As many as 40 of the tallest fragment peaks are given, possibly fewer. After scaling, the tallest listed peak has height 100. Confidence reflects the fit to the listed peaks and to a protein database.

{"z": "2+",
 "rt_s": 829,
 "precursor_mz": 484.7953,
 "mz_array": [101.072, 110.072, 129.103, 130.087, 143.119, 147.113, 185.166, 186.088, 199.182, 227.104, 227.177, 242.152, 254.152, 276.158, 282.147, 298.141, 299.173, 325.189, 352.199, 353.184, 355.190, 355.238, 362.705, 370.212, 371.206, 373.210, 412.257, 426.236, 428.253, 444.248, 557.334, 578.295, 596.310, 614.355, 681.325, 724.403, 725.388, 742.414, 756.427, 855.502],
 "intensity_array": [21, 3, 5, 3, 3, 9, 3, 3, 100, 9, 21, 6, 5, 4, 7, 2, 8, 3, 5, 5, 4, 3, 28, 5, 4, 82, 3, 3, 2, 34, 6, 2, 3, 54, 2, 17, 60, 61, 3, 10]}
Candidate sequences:
* LIQGIAPEK 99%
Modified residues: none
Elemental formula: C44H77N11O13
Monoisotopic mass: 967.5702 Da
Mass error: +6.0 ppm
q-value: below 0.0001
Protein: Nucleotide-binding protein DEACI_0378 (DEACI_0378, A0A8S0VY17)
Organism: Acididesulfobacillus acetoxydans
Measured neutral mass: 967.576 Da
Labelled peaks: 147.113 [y1], 276.158 [y2], 373.210 [y3], 444.248 [y4], 557.334 [y5], 614.355 [y6], 742.414 [y7], 855.502 [y8], 428.253 [y8++], 227.177 [b2], 355.238 [b3], 412.257 [b4], 129.103 [y1-H2O], 130.087 [y1-NH3], 426.236 [y4-H2O], 724.403 [y7-H2O], 725.388 [y7-NH3], 362.705 [y7-H2O++], 199.182 [a2], 186.088 [internal QG], 227.104 [internal PE], 242.152 [internal IQ], 298.141 [internal APE], 299.173 [internal IQG], 370.212 [internal QGIA], 101.072 [Q immonium]

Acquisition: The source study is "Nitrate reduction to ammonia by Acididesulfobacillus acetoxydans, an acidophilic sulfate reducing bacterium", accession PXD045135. Sample species: Acididesulfobacillus acetoxydans. Enzyme: trypsin. Instrument = Orbitrap Exploris 480; fragmentation = HCD.